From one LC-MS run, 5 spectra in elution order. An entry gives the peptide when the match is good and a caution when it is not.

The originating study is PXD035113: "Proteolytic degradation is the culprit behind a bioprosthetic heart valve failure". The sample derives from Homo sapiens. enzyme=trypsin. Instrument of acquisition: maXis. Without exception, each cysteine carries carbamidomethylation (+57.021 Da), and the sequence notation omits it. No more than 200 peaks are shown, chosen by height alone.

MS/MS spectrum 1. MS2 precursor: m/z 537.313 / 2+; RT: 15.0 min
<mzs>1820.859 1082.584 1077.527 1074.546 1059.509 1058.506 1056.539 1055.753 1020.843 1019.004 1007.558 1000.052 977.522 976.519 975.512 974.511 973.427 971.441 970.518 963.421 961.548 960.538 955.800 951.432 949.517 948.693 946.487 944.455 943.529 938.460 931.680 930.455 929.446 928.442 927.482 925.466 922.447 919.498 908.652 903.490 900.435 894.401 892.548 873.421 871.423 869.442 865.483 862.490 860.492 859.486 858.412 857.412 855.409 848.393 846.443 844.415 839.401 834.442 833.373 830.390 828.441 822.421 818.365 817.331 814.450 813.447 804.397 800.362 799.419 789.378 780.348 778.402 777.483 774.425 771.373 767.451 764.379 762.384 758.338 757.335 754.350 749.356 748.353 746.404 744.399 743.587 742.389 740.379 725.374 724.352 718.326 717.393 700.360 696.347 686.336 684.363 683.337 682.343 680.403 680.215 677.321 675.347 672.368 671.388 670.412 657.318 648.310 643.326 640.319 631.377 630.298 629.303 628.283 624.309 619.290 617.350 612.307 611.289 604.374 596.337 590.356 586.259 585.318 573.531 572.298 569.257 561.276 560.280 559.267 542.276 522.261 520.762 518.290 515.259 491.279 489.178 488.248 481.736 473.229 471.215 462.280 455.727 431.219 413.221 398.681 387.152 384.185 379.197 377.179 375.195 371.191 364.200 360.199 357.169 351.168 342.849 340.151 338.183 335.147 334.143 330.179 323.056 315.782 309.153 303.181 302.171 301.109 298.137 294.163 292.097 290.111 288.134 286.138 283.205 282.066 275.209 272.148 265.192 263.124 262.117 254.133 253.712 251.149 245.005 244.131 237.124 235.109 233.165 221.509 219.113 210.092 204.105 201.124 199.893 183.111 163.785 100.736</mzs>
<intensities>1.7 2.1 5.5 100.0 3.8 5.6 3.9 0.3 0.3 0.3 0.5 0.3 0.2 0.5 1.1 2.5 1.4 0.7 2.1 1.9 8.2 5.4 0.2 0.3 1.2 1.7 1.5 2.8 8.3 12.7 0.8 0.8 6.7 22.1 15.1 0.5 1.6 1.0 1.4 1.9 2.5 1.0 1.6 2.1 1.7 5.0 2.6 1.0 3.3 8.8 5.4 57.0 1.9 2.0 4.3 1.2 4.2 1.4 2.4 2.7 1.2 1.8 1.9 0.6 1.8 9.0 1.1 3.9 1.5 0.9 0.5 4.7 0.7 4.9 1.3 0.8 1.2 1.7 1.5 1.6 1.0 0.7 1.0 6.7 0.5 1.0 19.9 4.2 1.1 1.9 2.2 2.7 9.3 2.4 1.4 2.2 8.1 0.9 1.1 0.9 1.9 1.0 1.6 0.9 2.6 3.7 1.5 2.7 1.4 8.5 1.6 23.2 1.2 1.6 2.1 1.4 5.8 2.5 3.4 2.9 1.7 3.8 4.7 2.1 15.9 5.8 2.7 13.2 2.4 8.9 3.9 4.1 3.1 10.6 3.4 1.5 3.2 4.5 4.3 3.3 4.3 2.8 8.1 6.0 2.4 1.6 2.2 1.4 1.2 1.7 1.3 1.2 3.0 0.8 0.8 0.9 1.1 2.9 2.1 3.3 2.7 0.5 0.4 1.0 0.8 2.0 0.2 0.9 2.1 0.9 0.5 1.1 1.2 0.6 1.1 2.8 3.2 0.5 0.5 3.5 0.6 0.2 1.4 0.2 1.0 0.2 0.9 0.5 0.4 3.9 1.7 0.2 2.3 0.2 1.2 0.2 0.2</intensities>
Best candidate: LTLDIQN[+0.9840]KK
Match probability: 0.45
Runners-up: LTLDIQ[+0.9840]NKK (confidence 0.40)
Same sequence; the site is what is uncertain.
Species: Homo sapiens
Matched peaks for the first candidate:
y7+: 859.486
y5+: 631.377
y6+: 746.404
y8+: 960.538
y7+ isotope: 860.492
y4+: 518.290
y2+: 275.209
b7+: 799.419

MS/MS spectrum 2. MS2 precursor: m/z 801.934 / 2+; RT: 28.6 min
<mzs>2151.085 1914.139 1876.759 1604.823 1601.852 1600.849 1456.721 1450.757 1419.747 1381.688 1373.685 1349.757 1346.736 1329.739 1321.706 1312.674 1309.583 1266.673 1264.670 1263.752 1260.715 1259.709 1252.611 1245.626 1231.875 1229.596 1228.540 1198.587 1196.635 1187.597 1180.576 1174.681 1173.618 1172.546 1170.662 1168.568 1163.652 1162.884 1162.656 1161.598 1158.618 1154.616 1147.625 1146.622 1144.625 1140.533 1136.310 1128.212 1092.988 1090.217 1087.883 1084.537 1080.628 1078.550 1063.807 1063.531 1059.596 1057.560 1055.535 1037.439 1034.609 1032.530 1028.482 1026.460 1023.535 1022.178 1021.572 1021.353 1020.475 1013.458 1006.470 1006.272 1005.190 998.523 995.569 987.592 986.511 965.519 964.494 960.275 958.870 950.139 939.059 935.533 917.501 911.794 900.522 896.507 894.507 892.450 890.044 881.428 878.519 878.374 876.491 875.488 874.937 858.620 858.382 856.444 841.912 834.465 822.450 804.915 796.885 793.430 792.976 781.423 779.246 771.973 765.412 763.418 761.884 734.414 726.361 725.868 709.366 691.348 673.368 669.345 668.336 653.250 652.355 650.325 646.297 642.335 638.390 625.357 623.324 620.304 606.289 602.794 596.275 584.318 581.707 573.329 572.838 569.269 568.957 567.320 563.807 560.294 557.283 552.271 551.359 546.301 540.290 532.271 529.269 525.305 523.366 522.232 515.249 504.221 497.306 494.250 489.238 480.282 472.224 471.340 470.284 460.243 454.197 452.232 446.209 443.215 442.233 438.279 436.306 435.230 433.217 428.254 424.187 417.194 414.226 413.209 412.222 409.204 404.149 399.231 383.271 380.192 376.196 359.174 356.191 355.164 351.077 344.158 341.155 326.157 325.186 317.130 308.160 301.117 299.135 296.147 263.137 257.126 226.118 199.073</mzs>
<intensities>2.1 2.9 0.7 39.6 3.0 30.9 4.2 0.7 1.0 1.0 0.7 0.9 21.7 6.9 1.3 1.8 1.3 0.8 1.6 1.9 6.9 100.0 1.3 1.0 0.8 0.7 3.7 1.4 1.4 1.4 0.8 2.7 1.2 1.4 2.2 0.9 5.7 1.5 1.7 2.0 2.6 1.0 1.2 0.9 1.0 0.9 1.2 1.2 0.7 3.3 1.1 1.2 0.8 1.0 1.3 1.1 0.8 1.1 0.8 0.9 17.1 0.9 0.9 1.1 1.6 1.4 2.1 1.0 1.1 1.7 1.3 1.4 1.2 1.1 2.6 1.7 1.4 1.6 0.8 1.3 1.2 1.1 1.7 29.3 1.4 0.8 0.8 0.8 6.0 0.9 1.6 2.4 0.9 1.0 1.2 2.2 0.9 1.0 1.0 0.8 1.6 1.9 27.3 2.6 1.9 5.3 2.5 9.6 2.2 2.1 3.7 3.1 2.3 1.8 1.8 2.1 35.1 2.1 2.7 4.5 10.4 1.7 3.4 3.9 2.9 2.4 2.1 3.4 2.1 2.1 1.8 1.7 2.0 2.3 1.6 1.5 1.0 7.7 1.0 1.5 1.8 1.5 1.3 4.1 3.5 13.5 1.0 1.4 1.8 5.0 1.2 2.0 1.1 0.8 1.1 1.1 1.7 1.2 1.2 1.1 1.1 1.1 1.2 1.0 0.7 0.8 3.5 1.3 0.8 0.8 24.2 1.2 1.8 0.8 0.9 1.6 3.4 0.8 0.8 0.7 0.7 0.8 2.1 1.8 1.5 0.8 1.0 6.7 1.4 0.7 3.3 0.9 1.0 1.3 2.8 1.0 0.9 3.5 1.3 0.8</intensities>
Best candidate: no peptide assigned

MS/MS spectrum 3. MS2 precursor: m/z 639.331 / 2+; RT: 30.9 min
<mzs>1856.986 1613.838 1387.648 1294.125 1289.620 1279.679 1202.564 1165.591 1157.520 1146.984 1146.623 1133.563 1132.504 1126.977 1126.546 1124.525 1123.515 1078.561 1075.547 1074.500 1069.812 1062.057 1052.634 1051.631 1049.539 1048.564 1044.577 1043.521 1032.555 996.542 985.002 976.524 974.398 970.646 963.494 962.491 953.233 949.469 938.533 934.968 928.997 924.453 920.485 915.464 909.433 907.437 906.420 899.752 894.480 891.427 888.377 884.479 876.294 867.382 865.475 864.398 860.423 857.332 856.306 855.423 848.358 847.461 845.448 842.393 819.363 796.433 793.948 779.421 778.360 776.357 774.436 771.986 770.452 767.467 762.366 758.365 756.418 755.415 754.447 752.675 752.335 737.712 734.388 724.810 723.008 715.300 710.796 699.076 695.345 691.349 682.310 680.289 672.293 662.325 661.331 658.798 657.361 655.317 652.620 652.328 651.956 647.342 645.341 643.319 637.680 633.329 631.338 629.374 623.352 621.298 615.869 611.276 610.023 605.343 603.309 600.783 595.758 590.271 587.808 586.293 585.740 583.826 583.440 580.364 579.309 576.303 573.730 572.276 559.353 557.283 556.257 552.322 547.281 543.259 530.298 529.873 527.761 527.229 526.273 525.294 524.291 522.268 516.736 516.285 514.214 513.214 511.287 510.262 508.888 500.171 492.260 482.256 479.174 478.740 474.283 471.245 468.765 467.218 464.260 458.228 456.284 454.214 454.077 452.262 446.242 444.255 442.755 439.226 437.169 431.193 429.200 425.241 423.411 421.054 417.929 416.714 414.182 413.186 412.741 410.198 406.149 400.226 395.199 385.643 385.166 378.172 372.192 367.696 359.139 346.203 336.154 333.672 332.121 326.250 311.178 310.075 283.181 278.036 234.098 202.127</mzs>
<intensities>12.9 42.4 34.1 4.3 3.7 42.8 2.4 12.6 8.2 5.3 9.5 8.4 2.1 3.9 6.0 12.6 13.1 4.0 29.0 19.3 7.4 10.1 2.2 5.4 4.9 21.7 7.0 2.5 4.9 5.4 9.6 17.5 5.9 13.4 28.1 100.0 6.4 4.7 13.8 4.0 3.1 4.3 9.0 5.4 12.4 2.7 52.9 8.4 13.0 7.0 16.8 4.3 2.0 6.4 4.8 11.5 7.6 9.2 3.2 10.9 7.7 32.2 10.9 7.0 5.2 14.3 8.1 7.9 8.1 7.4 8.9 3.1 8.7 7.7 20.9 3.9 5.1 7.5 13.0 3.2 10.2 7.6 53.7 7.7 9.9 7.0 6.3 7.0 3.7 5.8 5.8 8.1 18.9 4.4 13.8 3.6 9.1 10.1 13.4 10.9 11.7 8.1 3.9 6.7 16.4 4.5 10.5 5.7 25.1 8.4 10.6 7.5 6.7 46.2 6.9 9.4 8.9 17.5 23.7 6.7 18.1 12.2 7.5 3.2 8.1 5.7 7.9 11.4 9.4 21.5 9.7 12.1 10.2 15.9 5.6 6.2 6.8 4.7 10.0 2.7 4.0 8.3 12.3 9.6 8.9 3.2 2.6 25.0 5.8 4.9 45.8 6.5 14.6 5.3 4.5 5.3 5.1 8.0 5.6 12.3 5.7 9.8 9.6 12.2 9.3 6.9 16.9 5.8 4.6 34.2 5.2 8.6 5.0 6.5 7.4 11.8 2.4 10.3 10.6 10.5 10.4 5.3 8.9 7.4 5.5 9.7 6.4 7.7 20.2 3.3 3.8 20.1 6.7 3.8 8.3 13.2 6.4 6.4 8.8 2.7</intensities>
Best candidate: MALDIEIAT[-18.0106]YR
Match probability: 0.65
Runners-up: MALDIE[-18.0106]IATYR (confidence 0.20)
Same sequence; the site is what is uncertain.
Matched peaks for the first candidate:
y8+: 962.491
y6+: 734.388
y5+: 605.343
y4+: 492.260
b4+: 431.193
y7+: 847.461
y8+ isotope: 963.494
b4-H2O+: 413.186
b6-H2O+: 655.317
b5-H2O+: 526.273
y10+: 1146.623
y6++: 367.696
int LDIE: 471.245

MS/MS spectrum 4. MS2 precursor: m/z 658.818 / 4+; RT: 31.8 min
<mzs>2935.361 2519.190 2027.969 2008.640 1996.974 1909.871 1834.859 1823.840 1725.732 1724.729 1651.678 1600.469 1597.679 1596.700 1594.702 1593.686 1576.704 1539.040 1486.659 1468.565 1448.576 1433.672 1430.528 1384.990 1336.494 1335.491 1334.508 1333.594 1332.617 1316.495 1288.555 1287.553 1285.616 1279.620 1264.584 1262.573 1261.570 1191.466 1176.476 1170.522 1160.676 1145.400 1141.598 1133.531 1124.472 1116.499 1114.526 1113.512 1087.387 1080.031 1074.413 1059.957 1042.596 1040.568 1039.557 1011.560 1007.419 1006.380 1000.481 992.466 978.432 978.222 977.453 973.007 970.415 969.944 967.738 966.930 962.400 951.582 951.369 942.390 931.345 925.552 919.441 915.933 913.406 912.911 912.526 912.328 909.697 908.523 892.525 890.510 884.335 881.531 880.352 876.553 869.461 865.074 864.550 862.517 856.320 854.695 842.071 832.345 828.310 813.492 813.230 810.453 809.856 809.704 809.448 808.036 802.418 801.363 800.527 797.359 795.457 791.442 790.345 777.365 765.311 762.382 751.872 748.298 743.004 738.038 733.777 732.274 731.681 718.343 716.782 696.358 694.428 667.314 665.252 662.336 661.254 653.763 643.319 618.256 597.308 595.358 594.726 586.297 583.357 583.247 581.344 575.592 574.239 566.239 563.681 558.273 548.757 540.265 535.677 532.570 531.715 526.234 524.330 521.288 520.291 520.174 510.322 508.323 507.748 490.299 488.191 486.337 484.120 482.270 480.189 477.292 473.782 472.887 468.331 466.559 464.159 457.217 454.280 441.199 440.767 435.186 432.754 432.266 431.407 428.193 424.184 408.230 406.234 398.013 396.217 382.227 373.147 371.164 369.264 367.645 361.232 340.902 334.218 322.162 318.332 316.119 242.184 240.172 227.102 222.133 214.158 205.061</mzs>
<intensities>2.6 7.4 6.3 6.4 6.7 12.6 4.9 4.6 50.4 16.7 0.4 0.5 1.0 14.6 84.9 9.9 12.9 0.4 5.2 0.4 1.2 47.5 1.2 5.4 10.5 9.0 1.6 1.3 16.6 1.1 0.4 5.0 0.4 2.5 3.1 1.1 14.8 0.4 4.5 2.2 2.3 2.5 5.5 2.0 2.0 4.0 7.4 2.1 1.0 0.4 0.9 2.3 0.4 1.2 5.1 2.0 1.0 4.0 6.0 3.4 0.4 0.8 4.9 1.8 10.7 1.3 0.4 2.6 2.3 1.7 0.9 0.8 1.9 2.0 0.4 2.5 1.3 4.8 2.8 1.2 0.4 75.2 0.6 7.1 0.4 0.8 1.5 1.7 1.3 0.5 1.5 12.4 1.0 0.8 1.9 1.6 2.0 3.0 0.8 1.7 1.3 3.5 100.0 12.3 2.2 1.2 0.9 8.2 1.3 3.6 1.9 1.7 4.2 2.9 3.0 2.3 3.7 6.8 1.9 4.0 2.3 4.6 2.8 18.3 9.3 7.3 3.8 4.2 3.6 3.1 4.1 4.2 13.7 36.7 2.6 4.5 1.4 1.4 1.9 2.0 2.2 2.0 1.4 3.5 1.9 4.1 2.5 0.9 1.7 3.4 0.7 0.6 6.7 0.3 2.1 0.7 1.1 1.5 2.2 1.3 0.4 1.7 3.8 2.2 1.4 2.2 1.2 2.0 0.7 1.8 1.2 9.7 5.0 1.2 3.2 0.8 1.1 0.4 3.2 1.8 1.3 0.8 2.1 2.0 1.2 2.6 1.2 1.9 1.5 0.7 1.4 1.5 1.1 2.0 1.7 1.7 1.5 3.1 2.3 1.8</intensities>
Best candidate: LVRPEVDVMCTAFHDNEET[-18.0106]FLK
Match probability: 0.30
Runners-up: LVRPEVDVMCTAFHD[-18.0106]NEETFLK (confidence 0.20); LVRPEVDVMCTAFHDNE[-18.0106]ETFLK (confidence 0.15); LVRPEVDVMCTAFHDNEE[-18.0106]TFLK (confidence 0.15)
Same sequence; the site is what is uncertain.
Species: Homo sapiens
Matched peaks for the first candidate:
b7+: 809.448
b8+: 908.523
y12+: 1433.672
b5+: 595.358
y14+: 1724.729
y11+: 1332.617
y10+: 1261.570
y13-NH3+: 1576.704
y13+: 1593.686
int PEVD: 441.199
b6+: 694.428
y13++: 797.359
y21+: 2519.190
y9+: 1114.526
b8-H2O+: 890.510
b9++: 520.291
b9+: 1039.557
y8+: 977.453
y15+: 1823.840
int PEVDV: 540.265
int CTAF: 480.189
b7-H2O+: 791.442
b19++: 1113.512
b7-H2O++: 396.217
y14+++: 575.592
y9-H2O++: 548.757
int TAFH: 457.217
int VRPE: 482.270
b7+ isotope: 810.453
int PE: 227.102
y4+: 490.299
b9+ isotope: 1040.568
b3+: 369.264
y10+ isotope: 1262.573

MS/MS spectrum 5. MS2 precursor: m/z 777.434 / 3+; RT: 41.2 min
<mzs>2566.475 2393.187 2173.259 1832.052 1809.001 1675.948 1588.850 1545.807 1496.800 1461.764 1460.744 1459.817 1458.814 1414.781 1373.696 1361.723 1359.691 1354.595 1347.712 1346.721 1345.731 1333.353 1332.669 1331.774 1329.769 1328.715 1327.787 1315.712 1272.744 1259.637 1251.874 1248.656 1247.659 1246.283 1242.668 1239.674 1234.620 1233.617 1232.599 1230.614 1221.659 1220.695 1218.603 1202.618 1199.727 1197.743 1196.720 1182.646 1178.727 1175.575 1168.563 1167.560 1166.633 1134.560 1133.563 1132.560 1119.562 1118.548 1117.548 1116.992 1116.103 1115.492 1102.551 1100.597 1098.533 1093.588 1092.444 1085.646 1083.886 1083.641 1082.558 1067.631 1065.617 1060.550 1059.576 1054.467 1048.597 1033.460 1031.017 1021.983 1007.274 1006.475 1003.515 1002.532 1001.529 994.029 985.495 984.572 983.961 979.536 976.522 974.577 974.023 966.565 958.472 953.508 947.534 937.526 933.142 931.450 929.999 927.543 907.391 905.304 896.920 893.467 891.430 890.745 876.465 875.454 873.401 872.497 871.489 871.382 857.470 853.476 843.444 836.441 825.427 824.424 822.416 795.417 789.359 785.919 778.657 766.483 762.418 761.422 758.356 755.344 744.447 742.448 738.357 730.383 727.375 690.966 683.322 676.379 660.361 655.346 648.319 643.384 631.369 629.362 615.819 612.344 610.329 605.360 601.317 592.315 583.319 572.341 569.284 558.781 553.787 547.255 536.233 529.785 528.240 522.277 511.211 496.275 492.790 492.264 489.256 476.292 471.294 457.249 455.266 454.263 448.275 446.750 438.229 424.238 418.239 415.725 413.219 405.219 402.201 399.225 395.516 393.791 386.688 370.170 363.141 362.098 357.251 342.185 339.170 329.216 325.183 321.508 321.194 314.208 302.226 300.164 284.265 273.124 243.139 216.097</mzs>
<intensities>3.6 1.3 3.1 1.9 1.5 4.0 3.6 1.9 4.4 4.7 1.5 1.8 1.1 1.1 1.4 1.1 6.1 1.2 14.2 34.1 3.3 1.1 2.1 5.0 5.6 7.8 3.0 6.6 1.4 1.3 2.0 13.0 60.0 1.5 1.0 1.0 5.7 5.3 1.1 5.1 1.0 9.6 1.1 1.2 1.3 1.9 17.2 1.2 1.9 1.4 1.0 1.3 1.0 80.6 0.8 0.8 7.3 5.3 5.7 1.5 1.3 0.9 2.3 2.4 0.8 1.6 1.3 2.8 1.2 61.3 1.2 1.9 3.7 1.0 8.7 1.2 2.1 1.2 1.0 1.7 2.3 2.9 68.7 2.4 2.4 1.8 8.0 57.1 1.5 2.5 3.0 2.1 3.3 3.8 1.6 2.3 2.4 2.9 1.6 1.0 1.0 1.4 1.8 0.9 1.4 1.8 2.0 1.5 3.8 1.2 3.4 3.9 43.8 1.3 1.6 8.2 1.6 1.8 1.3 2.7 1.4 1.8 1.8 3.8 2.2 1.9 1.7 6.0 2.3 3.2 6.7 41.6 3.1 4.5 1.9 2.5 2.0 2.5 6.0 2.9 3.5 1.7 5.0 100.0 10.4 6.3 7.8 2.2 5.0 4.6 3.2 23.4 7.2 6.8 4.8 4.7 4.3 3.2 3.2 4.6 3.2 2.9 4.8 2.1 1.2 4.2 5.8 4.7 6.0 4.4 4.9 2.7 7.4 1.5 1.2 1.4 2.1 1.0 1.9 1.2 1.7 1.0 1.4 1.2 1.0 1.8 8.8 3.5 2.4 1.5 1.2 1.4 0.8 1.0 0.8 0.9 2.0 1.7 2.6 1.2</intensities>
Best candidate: KVTFN[+0.9840]GLNQMIVIELGTNPLK
Match probability: 0.95
Runners-up: nothing close
Molecular formula: C105H176N26O31S; Share of listed intensity explained: 65%; Bond coverage: 14 of 20; Species: Homo sapiens
Matched peaks:
y6+: 629.362
b10+: 1134.560
b9+: 1003.515
y10+: 1083.641
b11+: 1247.659
y9+: 984.572
y8+: 871.489
y7+: 742.448
b12+: 1346.721
y5+: 572.341
y11+: 1196.720
b11+ isotope: 1248.656
b11-NH3++: 615.819
y3+: 357.251
y8-H2O+: 853.476
b9-H2O+: 985.495
b12-H2O+: 1328.715
b8++: 438.229
b10-H2O++: 558.781
y6-NH3+: 612.344
b7+: 761.422
y4+: 471.294
b10-NH3+: 1117.548
b10-NH3+ isotope: 1118.548
b11-NH3+: 1230.614
y9++: 492.790
y4-NH3+: 454.263
b4+: 476.292
y8+ isotope: 872.497
b14-H2O++: 785.919
y9-H2O+: 966.565
y10-H2O+: 1065.617
b14+: 1588.850
y12+: 1327.787
y18++: 1001.529
y11-H2O+: 1178.727
b13+: 1459.817
b3+: 329.216
int TN: 216.097
b8+: 875.454
int GTNP: 370.170